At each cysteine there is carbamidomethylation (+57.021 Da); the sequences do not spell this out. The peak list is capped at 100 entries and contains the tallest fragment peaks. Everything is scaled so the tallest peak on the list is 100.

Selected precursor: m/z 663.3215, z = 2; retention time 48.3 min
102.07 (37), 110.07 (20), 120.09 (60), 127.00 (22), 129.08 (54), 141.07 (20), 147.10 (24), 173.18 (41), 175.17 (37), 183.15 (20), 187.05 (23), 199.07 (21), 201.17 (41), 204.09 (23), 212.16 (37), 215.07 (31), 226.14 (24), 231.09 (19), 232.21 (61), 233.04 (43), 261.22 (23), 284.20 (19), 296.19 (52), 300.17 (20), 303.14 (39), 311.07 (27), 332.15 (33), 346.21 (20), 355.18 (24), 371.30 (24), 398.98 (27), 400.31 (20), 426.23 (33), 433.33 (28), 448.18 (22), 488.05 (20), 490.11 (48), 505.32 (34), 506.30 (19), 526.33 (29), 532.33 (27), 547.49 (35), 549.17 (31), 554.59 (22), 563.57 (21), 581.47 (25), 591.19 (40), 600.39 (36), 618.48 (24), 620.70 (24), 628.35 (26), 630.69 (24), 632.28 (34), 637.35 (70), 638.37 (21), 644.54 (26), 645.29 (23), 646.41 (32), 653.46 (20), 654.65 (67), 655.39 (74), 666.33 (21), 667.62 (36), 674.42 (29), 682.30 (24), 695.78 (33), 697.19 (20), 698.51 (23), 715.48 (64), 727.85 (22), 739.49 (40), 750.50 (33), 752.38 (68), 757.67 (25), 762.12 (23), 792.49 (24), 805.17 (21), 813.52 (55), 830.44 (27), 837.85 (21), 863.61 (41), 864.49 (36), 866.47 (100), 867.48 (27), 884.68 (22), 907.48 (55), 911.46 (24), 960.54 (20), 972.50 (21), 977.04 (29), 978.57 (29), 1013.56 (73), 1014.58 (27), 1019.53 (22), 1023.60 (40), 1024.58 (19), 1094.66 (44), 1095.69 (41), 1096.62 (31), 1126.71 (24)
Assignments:
mz,ion
120.09,immonium F
147.10,y1
204.09,a2
232.21,b2
303.14,b3
433.33,y4
637.35,y6
638.37,y6 M+1
654.65,parent-H2O^2+
750.50,y7
863.61,y8
1023.60,y9
1024.58,y9 M+1
1094.66,y10
Sequence: ACACLLFGGTQK (0.99)
Cleavages seen: 7 of 11 | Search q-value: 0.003 | Taxon: Toxoplasma gondii | Residues the ladder does not order: A1-C2, F7-G8, G9-Q11

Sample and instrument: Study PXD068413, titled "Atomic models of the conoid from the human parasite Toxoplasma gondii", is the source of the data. The sample was prepared from Toxoplasma gondii. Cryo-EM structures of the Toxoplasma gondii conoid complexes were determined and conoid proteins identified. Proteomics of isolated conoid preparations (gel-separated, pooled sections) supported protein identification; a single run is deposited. Digestion enzyme: trypsin. The data come from Orbitrap Eclipse. Fragment m/z values are accurate only to about 0.5.